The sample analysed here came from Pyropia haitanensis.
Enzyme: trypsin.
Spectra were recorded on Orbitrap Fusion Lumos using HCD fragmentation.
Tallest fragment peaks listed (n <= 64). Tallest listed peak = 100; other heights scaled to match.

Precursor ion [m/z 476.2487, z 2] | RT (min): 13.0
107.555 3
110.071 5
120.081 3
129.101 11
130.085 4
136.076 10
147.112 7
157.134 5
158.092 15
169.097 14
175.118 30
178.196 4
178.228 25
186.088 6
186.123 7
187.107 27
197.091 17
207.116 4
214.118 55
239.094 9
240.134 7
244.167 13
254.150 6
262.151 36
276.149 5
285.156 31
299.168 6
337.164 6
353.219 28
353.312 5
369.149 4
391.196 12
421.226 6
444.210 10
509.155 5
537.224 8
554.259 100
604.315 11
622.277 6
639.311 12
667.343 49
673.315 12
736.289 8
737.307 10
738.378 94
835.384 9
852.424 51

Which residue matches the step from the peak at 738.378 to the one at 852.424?
The step is 114.046; asparagine (N) has residue mass 114.043 and matches it.

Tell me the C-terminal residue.
R, arginine.

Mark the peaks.
175.12: y1 +R
262.15: y2 +S
391.20: y3 +E
554.26: y4 +Y
667.34: y5 +I
738.38: y6 +A
852.42: y7 +N
214.12: b2 +VN
285.16: b3 +A
158.09: y1-17
537.22: y4-17
197.09: b2-17
673.32: b6-17
186.12: a2
186.09: int. NA
136.08: imm. Y

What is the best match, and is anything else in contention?
VNAIYESR, 99%

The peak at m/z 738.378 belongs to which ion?
The annotation at m/z 738.378 is y6, which stands for the last 6 residues (AIYESR), charge 1+.